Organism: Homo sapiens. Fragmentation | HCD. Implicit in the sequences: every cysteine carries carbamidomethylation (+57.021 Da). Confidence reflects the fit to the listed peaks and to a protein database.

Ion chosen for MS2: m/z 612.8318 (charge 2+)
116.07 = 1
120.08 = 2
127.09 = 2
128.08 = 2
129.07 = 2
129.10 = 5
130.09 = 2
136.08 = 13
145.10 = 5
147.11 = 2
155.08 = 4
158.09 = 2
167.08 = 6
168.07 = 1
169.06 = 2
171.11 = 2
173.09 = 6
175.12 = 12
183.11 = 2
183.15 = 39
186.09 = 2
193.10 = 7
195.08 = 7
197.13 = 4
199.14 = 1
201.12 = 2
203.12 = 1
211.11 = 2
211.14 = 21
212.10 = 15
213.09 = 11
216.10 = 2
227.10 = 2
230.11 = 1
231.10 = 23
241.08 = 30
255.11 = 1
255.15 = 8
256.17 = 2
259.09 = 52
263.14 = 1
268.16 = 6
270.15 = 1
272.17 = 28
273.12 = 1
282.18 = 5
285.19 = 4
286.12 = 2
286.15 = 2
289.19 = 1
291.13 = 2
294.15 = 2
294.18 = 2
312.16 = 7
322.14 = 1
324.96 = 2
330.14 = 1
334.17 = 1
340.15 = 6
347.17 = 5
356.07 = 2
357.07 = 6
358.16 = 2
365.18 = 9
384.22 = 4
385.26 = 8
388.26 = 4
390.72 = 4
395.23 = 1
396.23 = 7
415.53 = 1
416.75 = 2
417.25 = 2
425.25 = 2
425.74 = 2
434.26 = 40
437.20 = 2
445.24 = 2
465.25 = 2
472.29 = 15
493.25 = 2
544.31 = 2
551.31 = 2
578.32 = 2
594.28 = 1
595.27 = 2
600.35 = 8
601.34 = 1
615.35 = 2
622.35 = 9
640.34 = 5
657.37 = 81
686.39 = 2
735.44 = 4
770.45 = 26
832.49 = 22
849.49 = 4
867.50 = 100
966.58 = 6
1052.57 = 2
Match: EEVPLGQSIPR (99%)
Mods: none
Calculated monoisotopic mass: 1223.6510 Da
Error: -1.6 ppm
Fragment annotation:
158.09: y1-NH3
171.11: LG internal
175.12: y1
183.11: SI-H2O internal
183.15: PL-CO internal
186.09: GQ internal
197.13: VP internal
201.12: SI internal
211.14: PL internal
216.10: QS internal
231.10: a2
241.08: b2-H2O
255.11: GQS-H2O internal
255.15: y2-NH3
259.09: b2
268.16: PLG internal
272.17: y2
273.12: GQS internal
340.15: b3-H2O
358.16: b3
385.26: y3
396.23: PLGQ internal
425.25: y8-H2O^2+
425.74: y8-NH3^2+
434.26: y8^2+
437.20: b4-H2O
472.29: y4
600.35: y5
640.34: y6-NH3
657.37: y6
770.45: y7
849.49: y8-H2O
867.50: y8
966.58: y9